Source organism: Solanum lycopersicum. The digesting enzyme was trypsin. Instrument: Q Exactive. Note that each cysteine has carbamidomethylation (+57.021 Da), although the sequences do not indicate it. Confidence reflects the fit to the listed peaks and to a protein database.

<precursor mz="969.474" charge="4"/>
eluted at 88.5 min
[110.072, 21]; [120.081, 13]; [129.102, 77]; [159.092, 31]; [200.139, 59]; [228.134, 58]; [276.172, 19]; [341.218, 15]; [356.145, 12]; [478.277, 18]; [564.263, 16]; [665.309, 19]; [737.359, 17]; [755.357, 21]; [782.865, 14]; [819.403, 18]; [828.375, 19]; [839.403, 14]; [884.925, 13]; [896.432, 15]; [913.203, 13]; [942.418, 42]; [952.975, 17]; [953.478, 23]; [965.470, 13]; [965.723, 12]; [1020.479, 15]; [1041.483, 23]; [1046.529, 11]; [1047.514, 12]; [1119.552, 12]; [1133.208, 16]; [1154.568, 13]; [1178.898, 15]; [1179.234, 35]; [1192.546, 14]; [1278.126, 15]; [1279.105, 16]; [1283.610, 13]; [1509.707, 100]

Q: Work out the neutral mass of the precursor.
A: 3873.867 Da, obtained as 4 × (m/z − 1.00728).

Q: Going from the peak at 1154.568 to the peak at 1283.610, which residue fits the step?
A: Spacing 129.042 -> glutamate (E), residue mass 129.043.

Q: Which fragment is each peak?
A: 564.26 y5; 665.31 y6 +T; 828.38 y7 +Y; 942.42 y8 +N; 1041.48 y9 +V; 1154.57 y10 +L; 1283.61 y11 +E; 1509.71 y13 +PE; 755.36 y13^2; 819.40 y14^2 +K; 1278.13 y21^2; 1133.21 y30^3; 1178.90 y31^3 +H; 228.13 b2 +NI; 341.22 b3 +I; 478.28 b4 +H; 737.36 b7 +GSD; 1020.48 b10 +GPE; 782.87 b15^2; 839.40 b16^2 +I; 896.43 b17^2 +N; 952.98 b18^2 +L; 1119.55 b20^2 +WF; 129.10 y1-H2O; 200.14 a2; 276.17 FK internal; 356.15 PEE internal; 110.07 H immonium; 120.08 F immonium; 159.09 W immonium; 953.48 b18^2 13C; 1179.23 y31^3 13C

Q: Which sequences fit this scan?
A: NIIHGSDGPETAKDEINLWFKPEELVNYTSNSEK (confidence 99%)

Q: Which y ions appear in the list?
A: y5, y6, y7, y8, y9, y10, y11, y13, y14, y21, y30 and y31.

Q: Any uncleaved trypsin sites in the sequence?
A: 1 left uncut: after K13.

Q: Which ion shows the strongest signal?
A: m/z 1509.707: y13, the last 13 residues (PEELVNYTSNSEK), charge 1+.